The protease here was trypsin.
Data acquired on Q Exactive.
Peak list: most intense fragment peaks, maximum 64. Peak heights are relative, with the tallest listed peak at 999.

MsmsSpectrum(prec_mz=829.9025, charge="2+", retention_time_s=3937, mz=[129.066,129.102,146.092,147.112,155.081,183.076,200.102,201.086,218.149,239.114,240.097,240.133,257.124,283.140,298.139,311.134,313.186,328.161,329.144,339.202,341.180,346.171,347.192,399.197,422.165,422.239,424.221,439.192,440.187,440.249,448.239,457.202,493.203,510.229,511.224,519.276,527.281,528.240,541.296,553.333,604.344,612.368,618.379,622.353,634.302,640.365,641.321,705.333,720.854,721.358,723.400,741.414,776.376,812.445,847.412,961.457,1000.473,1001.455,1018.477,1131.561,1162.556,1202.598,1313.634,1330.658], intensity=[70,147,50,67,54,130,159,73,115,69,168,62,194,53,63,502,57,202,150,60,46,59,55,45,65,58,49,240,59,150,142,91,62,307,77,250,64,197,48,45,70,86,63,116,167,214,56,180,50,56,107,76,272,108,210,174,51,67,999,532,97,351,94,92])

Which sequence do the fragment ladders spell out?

A precursor at m/z 829.9025 with charge 2+ means a neutral mass of 1657.790 Da.

Beginning at water plus a proton (19.018), read the y ions from the C-terminus:
y1 147.112: +128.094 = K
y2 218.149: +71.037 = A
y3 347.192: +129.043 = E
y4 448.239: +101.047 = T
y5 519.276: +71.037 = A
y6 634.302: +115.026 = D
y7 705.333: +71.031 = A
y8 776.376: +71.043 = A
y9 847.412: +71.036 = A
y10 961.457: +114.045 = N
y11 1018.477: +57.020 = G
y12 1131.561: +113.084 = L/I
y13 1202.598: +71.037 = A
y14 1330.658: +128.060 = Q
End of the y ladder to MH+: 328.14 = a gap, not read here

The b ions, taken from the N-terminus, build up from a proton (1.007):
b2 201.086: +200.079 = a gap that fits A + E, or C + P (order open)
b3 329.144: +128.058 = Q
b4 457.202: +128.058 = Q
b5 528.240: +71.038 = A
b6 641.321: +113.081 = L/I

The steps fix {200.079}QQALGNAAADATEAK, where a mass stands for residues that they leave open. Mass does not tell L from I, so L stands for either.

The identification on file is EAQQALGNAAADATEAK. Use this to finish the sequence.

200.079 = EA (calculated 200.080)
The whole peptide comes to 1657.791 Da, against 1657.790 measured.

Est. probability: 99%
Annotated peaks: 129.102 [y1-H2O]; 147.112 [y1]; 183.076 [b2-H2O]; 200.102 [int(AQ)]; 201.086 [b2]; 218.149 [y2]; 257.124 [int(QQ)]; 311.134 [b3-H2O]; 313.186 [int(QAL)]; 328.161 [int(AQQ)]; 329.144 [b3]; 347.192 [y3]; 399.197 [int(AQQA)]; 439.192 [b4-H2O]; 448.239 [y4]; 457.202 [b4]; 510.229 [b5-H2O]; 519.276 [y5]; 528.240 [b5]; 634.302 [y6]; 641.321 [b6]; 705.333 [y7]; 720.854 [y15-H2O^2]; 721.358 [y15-H2O^2 iso1]; 776.376 [y8]; 847.412 [y9]; 961.457 [y10]; 1000.473 [y11-H2O]; 1001.455 [y11-NH3]; 1018.477 [y11]; 1131.561 [y12]; 1202.598 [y13]; 1313.634 [y14-NH3]; 1330.658 [y14]